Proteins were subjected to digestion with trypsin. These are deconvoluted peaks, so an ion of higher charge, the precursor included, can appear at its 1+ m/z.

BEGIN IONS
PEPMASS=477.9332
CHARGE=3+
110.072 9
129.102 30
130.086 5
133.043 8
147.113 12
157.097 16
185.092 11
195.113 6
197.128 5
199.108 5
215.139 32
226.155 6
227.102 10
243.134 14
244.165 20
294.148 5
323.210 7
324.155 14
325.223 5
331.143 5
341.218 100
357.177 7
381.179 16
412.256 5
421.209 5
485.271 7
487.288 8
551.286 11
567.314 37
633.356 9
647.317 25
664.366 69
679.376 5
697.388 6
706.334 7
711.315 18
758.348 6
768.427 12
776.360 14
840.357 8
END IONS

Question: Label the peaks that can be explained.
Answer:
mz,ion
147.113,y1 +K
244.165,y2 +P
341.218,y3 +P
567.314,y5 +PE
664.366,y6 +P
185.092,b2 +SP
412.256,b4 +VK
697.388,b7 +PTS
768.427,b8 +A
129.102,y1-18
130.086,y1-17
226.155,y2-18
323.210,y3-18
679.376,b7-18
157.097,a2
195.113,int. PP
197.128,int. PV
199.108,int. PT
227.102,int. PE
324.155,int. PPE
325.223,int. PVK
357.177,int. PTSA
421.209,int. PPEP
551.286,int. PTSAPP

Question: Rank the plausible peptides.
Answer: SPVKPTSAPPEPPK
Confidence: confident

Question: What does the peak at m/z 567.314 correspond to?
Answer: m/z 567.314 = y5; the last 5 residues (PEPPK), charge 1+.

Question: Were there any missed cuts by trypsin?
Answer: None present.

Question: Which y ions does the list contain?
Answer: y1, y2, y3, y5 and y6.